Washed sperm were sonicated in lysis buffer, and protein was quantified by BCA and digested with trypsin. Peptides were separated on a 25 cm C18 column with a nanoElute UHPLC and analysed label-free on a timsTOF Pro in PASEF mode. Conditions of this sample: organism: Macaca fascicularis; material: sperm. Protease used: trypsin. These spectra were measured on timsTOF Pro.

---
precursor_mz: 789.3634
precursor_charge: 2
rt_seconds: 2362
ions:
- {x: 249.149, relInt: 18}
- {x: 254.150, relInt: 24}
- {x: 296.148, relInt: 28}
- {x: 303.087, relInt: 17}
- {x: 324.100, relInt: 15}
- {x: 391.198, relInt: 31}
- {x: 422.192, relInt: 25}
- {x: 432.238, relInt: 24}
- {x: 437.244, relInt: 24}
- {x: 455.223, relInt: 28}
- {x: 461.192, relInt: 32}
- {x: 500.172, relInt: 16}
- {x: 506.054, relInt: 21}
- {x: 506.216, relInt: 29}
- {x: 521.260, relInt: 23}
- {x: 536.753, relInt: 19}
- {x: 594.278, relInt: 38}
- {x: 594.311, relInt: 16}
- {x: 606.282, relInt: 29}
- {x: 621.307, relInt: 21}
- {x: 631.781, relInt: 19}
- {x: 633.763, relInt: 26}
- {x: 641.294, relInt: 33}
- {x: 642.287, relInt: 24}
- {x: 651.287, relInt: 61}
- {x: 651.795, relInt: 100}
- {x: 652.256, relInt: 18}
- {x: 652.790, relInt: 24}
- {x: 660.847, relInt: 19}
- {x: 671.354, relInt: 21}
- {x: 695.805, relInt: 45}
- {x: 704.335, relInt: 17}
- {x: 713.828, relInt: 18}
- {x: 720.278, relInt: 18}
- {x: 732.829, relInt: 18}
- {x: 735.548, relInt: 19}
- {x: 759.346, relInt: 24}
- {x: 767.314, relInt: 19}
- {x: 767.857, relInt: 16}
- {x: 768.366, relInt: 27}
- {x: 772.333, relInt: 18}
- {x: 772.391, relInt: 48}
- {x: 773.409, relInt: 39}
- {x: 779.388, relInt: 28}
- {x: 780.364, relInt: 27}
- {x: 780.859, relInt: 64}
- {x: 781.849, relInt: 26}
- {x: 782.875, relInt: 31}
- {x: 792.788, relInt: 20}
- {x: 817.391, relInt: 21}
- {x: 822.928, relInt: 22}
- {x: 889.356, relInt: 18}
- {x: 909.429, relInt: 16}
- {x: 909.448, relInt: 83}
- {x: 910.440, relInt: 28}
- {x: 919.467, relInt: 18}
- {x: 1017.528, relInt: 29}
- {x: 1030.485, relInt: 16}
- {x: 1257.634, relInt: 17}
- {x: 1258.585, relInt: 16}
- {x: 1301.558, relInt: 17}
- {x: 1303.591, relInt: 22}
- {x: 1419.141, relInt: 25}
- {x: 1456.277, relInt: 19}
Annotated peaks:
ion	m/z
y3 +VYR	437.244
y5 +YA	671.354
y6 +T	772.391
y7 +H	909.448
y7^2	455.223
y8^2 +Y	536.753
y9^2 +D	594.278
y10 +N	1301.558
y10^2	651.287
b3 +YLN	391.198
b4 +D	506.216
y10-H2O^2	642.287
b5-NH3	652.256
precursor-H2O^2	780.364
precursor-NH3^2	780.859
Interpretation: YLNDYHTYAVYR, probability 99%
Calculated mass: 1576.7310 Da; Precursor mass error: -11.9 ppm; Bond coverage: 7 of 11; Measured neutral mass: 1576.712 Da